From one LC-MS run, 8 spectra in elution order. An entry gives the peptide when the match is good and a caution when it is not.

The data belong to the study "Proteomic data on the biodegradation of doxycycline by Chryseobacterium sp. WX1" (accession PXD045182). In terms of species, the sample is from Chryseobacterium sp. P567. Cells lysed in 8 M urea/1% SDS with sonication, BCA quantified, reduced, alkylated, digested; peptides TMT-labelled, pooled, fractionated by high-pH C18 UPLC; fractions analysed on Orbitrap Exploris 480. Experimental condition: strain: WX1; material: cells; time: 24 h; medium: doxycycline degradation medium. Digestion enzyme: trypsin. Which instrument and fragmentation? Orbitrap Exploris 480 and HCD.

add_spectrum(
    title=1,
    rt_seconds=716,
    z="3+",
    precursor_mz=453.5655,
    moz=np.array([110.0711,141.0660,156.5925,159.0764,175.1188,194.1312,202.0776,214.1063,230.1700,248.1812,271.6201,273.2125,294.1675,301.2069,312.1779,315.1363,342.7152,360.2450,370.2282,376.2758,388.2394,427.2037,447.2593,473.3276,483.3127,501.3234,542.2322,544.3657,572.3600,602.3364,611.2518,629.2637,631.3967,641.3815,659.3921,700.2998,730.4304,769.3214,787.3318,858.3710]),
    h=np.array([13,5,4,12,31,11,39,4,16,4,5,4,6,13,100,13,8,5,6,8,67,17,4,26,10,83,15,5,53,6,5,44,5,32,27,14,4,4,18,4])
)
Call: (tmt)-ASIASASN(deam)DHR
Conf.: 99%
Not ruled out: none in contention
Bond coverage: 10 of 10
Annotated peaks: imm. H at 110.0711, int(AS-H2O) at 141.0660, y2++ at 156.5925, int(AS) at 159.0764, y1+ at 175.1188, y3++ at 214.1063, whole tag at 230.1700, y4++ at 271.6201, a1+ at 273.2125, y2-H2O+ at 294.1675, b1+ at 301.2069, y2+ at 312.1779, y5++ at 315.1363, a2+ at 360.2450, b2-H2O+ at 370.2282, b2+ at 388.2394, y3+ at 427.2037, a3+ at 473.3276, b3-H2O+ at 483.3127, b3+ at 501.3234, y4+ at 542.2322, a4+ at 544.3657, b4+ at 572.3600, y5-H2O+ at 611.2518, y5+ at 629.2637, a5+ at 631.3967, b5-H2O+ at 641.3815, b5+ at 659.3921, y6+ at 700.2998, b6+ at 730.4304, y7-H2O+ at 769.3214, y7+ at 787.3318, y8+ at 858.3710

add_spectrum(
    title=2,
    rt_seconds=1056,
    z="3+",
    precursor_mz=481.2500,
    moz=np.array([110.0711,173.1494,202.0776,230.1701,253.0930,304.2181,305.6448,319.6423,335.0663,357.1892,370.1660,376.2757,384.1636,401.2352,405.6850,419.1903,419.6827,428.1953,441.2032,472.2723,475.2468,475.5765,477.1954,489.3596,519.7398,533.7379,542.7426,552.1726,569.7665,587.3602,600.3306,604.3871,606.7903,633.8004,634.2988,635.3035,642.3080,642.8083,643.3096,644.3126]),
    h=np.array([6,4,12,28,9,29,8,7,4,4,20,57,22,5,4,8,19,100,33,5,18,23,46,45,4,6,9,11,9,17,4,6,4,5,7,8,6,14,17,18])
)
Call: (tmt)-GNAQEADIK(tmt) and a calcium ion in place of two protons (+37.947 Da), position not fixed by the fragments
Conf.: 90%
Not ruled out: none in contention
Annotated peaks: whole tag at 230.1701, y1+ at 376.2757, b2+ at 401.2352, b3+ at 472.2723, prec-H2O+++ at 475.2468, prec-NH3+++ at 475.5765, y2+ at 489.3596, y8-NH3++ at 569.7665, y3-NH3+ at 587.3602, b4+ at 600.3306, y3+ at 604.3871

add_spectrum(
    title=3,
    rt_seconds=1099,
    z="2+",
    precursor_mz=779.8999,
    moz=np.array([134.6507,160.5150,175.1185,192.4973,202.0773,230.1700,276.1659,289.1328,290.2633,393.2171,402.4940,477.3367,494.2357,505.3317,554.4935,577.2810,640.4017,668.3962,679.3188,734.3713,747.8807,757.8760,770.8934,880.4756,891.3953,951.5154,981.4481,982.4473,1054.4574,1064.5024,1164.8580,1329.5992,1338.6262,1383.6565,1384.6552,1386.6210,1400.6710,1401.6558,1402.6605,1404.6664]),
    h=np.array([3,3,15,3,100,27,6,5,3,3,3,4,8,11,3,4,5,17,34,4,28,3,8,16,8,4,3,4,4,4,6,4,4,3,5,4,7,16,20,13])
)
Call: K(tmt)FYPDANSTMR
Conf.: 50%
Not ruled out: (tmt)-KFYPDANSTMR, probability 20%; another sequence or form, probability 30%
Annotated peaks under the best match: y1+ at 175.1185, whole tag at 230.1700, y2-NH3+ at 289.1328, a2+ at 477.3367, y4+ at 494.2357, b2+ at 505.3317, a3+ at 640.4017, b3+ at 668.3962, y6+ at 679.3188, prec-H2O++ at 770.8934, b5+ at 880.4756, y8+ at 891.3953, b6+ at 951.5154, y9+ at 1054.4574, b10+ at 1384.6552

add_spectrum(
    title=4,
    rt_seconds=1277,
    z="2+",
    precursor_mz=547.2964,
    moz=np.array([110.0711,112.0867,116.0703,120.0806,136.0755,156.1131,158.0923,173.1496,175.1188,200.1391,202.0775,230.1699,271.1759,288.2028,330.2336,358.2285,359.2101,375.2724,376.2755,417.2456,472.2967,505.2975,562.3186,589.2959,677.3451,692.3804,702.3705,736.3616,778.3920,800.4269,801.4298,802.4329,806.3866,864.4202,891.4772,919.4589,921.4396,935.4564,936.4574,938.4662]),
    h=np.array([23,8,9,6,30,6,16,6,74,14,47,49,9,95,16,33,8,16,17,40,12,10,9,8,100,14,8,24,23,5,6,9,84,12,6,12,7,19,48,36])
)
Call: (tmt)-QFGDEIR
Conf.: 99%
Not ruled out: none in contention
Bond coverage: 6 of 6 | Specificity: one end was not made by the enzyme
Annotated peaks: imm. R-NH3 at 112.0867, imm. F at 120.0806, y1-NH3+ at 158.0923, y1+ at 175.1188, whole tag at 230.1699, y2-NH3+ at 271.1759, y2+ at 288.2028, a1+ at 330.2336, b1+ at 358.2285, y3+ at 417.2456, b2+ at 505.2975, b3+ at 562.3186, y5+ at 589.2959, b4+ at 677.3451, y6+ at 736.3616, a5+ at 778.3920, b5+ at 806.3866

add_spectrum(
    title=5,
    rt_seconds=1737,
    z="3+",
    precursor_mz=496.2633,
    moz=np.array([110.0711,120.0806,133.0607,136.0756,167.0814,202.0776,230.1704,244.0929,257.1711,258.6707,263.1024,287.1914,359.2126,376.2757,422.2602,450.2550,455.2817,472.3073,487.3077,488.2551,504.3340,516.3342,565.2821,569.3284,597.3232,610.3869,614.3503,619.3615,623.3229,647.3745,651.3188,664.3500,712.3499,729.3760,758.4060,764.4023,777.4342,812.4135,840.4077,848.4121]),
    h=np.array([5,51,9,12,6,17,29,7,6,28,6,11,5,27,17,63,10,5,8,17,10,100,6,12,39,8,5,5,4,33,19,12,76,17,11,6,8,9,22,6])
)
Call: (tmt)-GYFDQMGT(-h2o)K(tmt)
Conf.: 90%
Not ruled out: none in contention
Bond coverage: 7 of 8
Annotated peaks: imm. F at 120.0806, imm. Y at 136.0756, whole tag at 230.1704, int(DQ) at 244.0929, y3++ at 258.6707, int(FD) at 263.1024, b1+ at 287.1914, y1+ at 376.2757, a2+ at 422.2602, b2+ at 450.2550, y3+ at 516.3342, a3+ at 569.3284, b3+ at 597.3232, y4+ at 647.3745, b4+ at 712.3499, y5-NH3+ at 758.4060, a5+ at 812.4135, b5+ at 840.4077

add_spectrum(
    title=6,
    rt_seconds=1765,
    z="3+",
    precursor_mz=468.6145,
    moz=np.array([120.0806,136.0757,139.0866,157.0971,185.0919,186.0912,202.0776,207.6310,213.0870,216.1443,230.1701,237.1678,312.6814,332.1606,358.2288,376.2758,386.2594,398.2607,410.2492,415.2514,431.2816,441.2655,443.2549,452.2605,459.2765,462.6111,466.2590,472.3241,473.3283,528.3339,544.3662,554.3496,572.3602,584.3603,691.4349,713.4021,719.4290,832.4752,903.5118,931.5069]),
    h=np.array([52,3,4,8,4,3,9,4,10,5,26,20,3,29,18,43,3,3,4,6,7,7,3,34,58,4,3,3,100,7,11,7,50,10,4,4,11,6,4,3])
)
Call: (tmt)-QTLFT(-h2o)EPK(tmt)
Conf.: 60%
Not ruled out: (tmt)-QTLFTE(-h2o)PK(tmt), probability 30%
Annotated peaks under the best match: imm. F at 120.0806, int(T(-h2o)E-CO) at 185.0919, int(T(-h2o)E) at 213.0870, whole tag at 230.1701, y2++ at 237.1678, b1+ at 358.2288, y1+ at 376.2758, a2+ at 431.2816, b2-H2O+ at 441.2655, b2+ at 459.2765, prec-H2O+++ at 462.6111, y2+ at 473.3283, a3+ at 544.3662, b3-H2O+ at 554.3496, b3+ at 572.3602, y3-H2O+ at 584.3603, a4+ at 691.4349, b4+ at 719.4290, y5+ at 832.4752, a6+ at 903.5118, b6+ at 931.5069

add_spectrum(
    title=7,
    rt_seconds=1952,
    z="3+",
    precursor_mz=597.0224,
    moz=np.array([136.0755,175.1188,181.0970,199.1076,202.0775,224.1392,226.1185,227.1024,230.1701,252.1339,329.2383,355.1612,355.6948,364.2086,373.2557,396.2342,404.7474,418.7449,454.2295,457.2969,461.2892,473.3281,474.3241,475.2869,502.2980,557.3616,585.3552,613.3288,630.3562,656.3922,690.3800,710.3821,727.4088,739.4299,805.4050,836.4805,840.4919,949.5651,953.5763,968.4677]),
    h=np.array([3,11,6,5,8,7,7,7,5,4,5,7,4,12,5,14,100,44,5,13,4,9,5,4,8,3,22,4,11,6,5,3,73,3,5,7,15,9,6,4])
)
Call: (tmt)-VQQAT(-h2o)PILPQEVVR
Conf.: 90%
Not ruled out: none in contention
Bond coverage: 12 of 13
Annotated peaks: y1+ at 175.1188, int(T(-h2o)P) at 181.0970, int(PQ) at 226.1185, whole tag at 230.1701, int(AT(-h2o)P) at 252.1339, b1+ at 329.2383, int(PQE) at 355.1612, y6-NH3++ at 355.6948, y6++ at 364.2086, y3+ at 373.2557, int(PQEV) at 454.2295, b2+ at 457.2969, y4+ at 502.2980, a3+ at 557.3616, b3+ at 585.3552, y5-NH3+ at 613.3288, y5+ at 630.3562, b4+ at 656.3922, y6-NH3+ at 710.3821, y6+ at 727.4088, b5+ at 739.4299, b6+ at 836.4805, y7+ at 840.4919, b7+ at 949.5651, y8+ at 953.5763

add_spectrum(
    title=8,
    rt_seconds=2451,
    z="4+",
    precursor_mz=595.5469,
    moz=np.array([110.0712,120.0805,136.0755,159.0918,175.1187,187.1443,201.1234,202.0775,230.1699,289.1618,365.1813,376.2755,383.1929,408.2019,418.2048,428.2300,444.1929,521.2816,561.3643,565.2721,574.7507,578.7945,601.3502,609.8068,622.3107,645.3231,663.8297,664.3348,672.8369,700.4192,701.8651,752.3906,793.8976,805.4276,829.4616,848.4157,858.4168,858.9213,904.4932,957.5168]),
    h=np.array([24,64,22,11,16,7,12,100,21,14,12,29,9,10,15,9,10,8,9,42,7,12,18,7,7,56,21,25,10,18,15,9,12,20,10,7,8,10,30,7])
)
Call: (tmt)-LDEFAVHN(deam)STLEEVFENR
Conf.: 98%
Not ruled out: none in contention
Bond coverage: 12 of 17
Annotated peaks: imm. H at 110.0712, imm. F at 120.0805, y1+ at 175.1187, whole tag at 230.1699, y2+ at 289.1618, y3+ at 418.2048, b7++ at 521.2816, y4+ at 565.2721, b8++ at 578.7945, b9++ at 622.3107, b10-H2O++ at 663.8297, y5+ at 664.3348, b10++ at 672.8369, b12++ at 793.8976, b5+ at 805.4276, b13++ at 858.4168, b13++ 13C at 858.9213, b6+ at 904.4932